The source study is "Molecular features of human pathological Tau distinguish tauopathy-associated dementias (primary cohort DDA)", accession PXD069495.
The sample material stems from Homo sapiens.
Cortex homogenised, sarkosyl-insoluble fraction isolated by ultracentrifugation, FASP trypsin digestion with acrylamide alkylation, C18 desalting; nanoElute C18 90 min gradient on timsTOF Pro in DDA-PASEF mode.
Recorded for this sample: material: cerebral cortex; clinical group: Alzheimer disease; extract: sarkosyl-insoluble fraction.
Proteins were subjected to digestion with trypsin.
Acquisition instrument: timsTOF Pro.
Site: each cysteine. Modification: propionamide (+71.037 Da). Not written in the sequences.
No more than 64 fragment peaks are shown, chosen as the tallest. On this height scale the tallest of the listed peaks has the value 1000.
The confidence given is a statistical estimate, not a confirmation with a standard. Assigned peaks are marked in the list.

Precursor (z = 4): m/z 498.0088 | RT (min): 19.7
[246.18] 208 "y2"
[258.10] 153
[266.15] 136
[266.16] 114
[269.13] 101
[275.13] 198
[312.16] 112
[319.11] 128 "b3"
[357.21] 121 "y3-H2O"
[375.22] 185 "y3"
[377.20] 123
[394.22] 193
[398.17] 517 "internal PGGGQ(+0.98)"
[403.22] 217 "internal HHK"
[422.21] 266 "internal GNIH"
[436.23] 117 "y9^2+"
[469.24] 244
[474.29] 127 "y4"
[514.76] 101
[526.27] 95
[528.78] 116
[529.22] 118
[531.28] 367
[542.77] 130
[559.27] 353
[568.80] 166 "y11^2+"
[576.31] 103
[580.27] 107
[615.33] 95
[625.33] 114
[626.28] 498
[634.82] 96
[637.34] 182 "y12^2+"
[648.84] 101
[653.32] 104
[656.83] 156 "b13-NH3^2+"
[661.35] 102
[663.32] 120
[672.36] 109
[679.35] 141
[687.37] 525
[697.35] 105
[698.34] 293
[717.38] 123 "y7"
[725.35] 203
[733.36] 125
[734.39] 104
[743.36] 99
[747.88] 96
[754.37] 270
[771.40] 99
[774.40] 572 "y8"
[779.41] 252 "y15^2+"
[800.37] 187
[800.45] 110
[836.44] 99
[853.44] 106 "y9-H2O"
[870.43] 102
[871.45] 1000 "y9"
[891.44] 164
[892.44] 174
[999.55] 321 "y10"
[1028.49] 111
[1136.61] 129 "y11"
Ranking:
#1 CGSLGNIHHKPGGGQ(+0.98)VEVK (95%)
Modifications: deamidation on Q15; Error: +8.2 ppm; Matched intensity: 40%; Bonds covered: 11 of 18